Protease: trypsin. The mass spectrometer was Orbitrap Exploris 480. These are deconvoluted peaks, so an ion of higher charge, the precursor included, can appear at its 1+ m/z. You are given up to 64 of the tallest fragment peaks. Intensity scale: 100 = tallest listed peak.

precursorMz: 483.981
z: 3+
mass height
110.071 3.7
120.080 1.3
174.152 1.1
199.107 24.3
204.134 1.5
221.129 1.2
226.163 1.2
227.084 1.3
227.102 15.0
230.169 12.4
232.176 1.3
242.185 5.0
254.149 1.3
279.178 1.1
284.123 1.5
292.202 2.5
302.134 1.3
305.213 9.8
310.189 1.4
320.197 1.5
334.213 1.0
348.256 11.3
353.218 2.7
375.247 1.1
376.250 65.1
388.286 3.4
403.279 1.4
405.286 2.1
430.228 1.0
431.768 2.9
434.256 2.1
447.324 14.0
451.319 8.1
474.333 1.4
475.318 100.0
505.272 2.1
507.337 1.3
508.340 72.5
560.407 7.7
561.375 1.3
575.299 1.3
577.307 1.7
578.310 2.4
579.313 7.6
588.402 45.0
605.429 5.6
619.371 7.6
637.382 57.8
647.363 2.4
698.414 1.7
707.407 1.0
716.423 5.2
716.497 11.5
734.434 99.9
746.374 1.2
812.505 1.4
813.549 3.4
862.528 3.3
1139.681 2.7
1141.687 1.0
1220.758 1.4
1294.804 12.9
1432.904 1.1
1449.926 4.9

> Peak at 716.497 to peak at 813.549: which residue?
Observed 97.052, residue mass 97.053, matched to proline (P).

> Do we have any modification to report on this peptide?
Yes, the peptide carries a TMTpro tag on K4 and a TMTpro tag on K8.

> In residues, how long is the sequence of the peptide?
It contains 8 residues.

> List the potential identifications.
AVLK(+304.21)PEGK(+304.21) (0.90)

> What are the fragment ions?
y1++: 226.163
internal-PEG: 284.123
cleaved tag: 305.213
y3-H2O++: 310.189
y1: 451.319
y2: 508.340
y3-H2O: 619.371
y3: 637.382
y4-H2O: 716.423
b4: 716.497
y4: 734.434
b5: 813.549
parent: 1449.926

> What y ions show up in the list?
y1, y2, y3 and y4.

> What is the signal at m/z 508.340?
m/z: 508.340 | Ion: y2 | Description: the last 2 residues (GK), charge 1+